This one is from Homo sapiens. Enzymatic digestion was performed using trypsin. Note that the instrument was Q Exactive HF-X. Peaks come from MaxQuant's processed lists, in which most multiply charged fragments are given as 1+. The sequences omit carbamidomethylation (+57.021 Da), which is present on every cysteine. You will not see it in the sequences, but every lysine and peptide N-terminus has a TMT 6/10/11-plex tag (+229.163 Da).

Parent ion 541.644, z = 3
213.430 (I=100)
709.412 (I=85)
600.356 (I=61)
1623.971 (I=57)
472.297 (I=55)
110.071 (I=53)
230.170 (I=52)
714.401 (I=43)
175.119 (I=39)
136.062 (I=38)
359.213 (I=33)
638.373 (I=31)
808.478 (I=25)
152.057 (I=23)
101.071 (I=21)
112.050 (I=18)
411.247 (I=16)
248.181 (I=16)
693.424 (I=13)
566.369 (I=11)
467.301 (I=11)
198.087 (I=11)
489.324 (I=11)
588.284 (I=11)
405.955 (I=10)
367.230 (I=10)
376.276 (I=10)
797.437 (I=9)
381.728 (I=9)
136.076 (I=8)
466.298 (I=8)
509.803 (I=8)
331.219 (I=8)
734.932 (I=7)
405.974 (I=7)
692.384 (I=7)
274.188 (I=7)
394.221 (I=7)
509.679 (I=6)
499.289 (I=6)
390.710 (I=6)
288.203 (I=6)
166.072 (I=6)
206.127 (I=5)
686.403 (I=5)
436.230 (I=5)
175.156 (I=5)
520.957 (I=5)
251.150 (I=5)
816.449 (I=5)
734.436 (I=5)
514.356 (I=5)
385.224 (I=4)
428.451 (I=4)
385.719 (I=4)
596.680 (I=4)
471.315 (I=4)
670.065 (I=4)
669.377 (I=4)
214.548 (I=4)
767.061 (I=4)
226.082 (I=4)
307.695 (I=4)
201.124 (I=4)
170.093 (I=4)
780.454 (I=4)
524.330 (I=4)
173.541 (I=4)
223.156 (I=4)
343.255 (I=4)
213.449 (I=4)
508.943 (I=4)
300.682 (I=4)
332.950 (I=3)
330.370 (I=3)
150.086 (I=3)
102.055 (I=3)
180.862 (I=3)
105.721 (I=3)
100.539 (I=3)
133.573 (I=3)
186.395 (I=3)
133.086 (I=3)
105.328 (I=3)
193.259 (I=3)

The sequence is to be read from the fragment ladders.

With m/z 541.644 and charge 3+, the precursor has a neutral mass of 1621.910 Da.

y series, read from the C-terminus, beginning at water plus a proton (19.018):
y1 175.119: +156.101 = R
y2 274.188: +99.069 = V
y3 411.247: +137.059 = H
y4 524.330: +113.083 = L/I
y5 638.373: +114.043 = N
y6 709.412: +71.039 = A
y7 808.478: +99.066 = V
MH+ - last y ion: 814.44 = unidentified residues

b ions, from the N-terminus, starting at a proton (1.007):
b1 359.213: +358.206 = E with the terminal +229.16
b2 472.297: +113.084 = L/I
b3 600.356: +128.059 = Q
b4 714.401: +114.045 = N

Joining the ladders at b 714.401 and y 808.478: 101.05 = T

The match is the peptide ELQNTVANLHVR. Its calculated mass is 1621.910 Da. Telling L from I takes more than these masses.

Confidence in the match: secure
Peak assignments: 175.119 = y1 | 274.188 = y2 | 411.247 = y3 | 206.127 = y3(2+) | 524.330 = y4 | 638.373 = y5 | 709.412 = y6 | 808.478 = y7 | 359.213 = b1 | 472.297 = b2 | 600.356 = b3 | 714.401 = b4 | 394.221 = y3-17 | 692.384 = y6-17 | 797.437 = b5-18 | 331.219 = a1 | 686.403 = a4 | 201.124 = TV internal | 223.156 = LH-28 internal | 251.150 = LH internal | 436.230 = ANLH internal | 101.071 = Q immonium | 102.055 = E immonium | 110.071 = H immonium | 230.170 = intact tag